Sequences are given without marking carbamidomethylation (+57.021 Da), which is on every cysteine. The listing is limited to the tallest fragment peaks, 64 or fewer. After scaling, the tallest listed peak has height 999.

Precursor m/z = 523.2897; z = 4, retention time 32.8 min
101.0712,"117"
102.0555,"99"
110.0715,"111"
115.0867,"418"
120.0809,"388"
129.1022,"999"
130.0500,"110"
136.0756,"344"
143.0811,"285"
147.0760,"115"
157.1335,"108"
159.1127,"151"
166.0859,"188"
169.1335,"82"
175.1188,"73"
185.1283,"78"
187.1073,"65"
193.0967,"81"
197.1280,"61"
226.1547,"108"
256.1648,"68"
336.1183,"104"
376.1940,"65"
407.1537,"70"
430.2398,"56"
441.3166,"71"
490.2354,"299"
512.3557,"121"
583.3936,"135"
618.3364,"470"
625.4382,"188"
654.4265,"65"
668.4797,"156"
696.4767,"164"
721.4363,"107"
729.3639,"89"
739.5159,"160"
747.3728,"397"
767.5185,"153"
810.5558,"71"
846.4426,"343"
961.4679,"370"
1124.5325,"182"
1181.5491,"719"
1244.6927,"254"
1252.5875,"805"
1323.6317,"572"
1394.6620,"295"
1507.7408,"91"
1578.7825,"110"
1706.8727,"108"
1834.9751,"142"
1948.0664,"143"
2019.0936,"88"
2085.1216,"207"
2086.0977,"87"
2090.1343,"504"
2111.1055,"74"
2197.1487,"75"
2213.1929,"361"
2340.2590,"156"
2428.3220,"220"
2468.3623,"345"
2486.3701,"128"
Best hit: AALKKALAAAGYDVEKNNSR (prob. 0.99)
Mods: none | Precursor mass error: +0.8 ppm | Share of listed intensity explained: 65% | Cleavages seen: 18 of 19 | Precursor neutral mass: 2089.130 Da | Order taken from the database: N18-S19
Ion assignments: 102.0555 (immonium E) | 115.0867 (a2) | 136.0756 (immonium Y) | 143.0811 (b2) | 157.1335 (int(AL-CO)) | 175.1188 (y1) | 185.1283 (int(AL)) | 256.1648 (b3) | 336.1183 (int(GYD)) | 376.1940 (y3) | 407.1537 (int(AGYD)) | 441.3166 (int(ALKK)) | 490.2354 (y4) | 512.3557 (b5) | 583.3936 (b6) | 618.3364 (y5) | 668.4797 (a7) | 696.4767 (b7) | 729.3639 (y6-H2O) | 739.5159 (a8) | 747.3728 (y6) | 767.5185 (b8) | 846.4426 (y7) | 961.4679 (y8) | 1124.5325 (y9) | 1181.5491 (y10) | 1244.6927 (b13) | 1252.5875 (y11) | 1323.6317 (y12) | 1394.6620 (y13) | 1507.7408 (y14) | 1578.7825 (y15) | 1706.8727 (y16) | 1834.9751 (y17) | 1948.0664 (y18) | 2019.0936 (y19) | 2090.1343 (precursor)

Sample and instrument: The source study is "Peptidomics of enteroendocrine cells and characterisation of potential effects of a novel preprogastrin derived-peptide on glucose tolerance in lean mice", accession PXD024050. Species sampled: Mus musculus. No protease was used to prepare these peptides. The instrument used was Q Exactive.